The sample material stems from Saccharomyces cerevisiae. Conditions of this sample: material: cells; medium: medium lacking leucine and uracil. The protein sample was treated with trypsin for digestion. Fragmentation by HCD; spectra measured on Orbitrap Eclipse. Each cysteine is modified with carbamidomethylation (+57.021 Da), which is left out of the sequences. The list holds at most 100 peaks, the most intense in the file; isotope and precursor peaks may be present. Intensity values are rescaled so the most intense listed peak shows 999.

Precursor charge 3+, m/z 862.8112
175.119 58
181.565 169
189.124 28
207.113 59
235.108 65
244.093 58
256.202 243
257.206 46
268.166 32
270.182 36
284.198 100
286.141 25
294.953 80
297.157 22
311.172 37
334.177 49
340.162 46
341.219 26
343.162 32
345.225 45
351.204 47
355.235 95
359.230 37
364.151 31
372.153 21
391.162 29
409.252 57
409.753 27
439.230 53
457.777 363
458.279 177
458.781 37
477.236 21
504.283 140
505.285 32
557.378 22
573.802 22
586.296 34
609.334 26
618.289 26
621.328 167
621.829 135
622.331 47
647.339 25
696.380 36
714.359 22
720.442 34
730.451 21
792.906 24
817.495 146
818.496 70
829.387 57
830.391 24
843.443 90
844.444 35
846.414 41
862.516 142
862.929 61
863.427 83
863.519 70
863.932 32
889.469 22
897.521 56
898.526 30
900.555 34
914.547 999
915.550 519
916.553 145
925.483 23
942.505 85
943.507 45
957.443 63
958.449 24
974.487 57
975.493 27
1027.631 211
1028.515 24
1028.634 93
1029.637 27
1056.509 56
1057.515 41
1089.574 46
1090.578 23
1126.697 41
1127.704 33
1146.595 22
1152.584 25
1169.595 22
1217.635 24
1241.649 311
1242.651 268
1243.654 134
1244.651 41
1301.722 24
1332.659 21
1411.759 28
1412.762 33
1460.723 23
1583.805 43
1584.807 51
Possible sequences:
- SFVK[+42.0106]PNQVFGADQVIPPYVLK[+42.0106]R (confidence 0.85)
Formula: C122H188N30O32 | Share of listed intensity explained: 62% | Protein: Protein YSC84 (YSC84, P32793)
Peak identities:
  175.119 y1+
  207.113 a2+
  235.108 b2+
  244.093 DQ internal
  256.202 LK[+42.0106]-CO internal
  257.206 LK[+42.0106]-CO internal isotope
  268.166 K[+42.0106]P internal
  270.182 VK[+42.0106] internal
  284.198 LK[+42.0106] internal
  334.177 b3+
  340.162 PNQ internal
  341.219 QVI internal
  343.162 DQV internal
  345.225 y2+
  372.153 GADQ internal
  391.162 FGAD internal
  409.252 y6++
  409.753 y6++ isotope
  439.230 PNQV internal
  457.777 y7++
  458.279 y7++ isotope
  458.781 y7++ 2nd isotope
  504.283 b4+
  505.285 b4+ isotope
  557.378 y4+
  573.802 b10++
  586.296 PNQVF internal
  720.442 y5+
  817.495 y6+
  818.496 y6+ isotope
  843.443 b7+
  844.444 b7+ isotope
  897.521 y7-NH3+
  898.526 y7-NH3+ isotope
  914.547 y7+
  915.550 y7+ isotope
  916.553 y7+ 2nd isotope
  925.483 b8-NH3+
  942.505 b8+
  943.507 b8+ isotope
  1027.631 y8+
  1028.634 y8+ isotope
  1029.637 y8+ 2nd isotope
  1089.574 b9+
  1090.578 b9+ isotope
  1126.697 y9+
  1127.704 y9+ isotope
  1146.595 b10+
  1217.635 b11+
  1332.659 b12+
  1460.723 b13+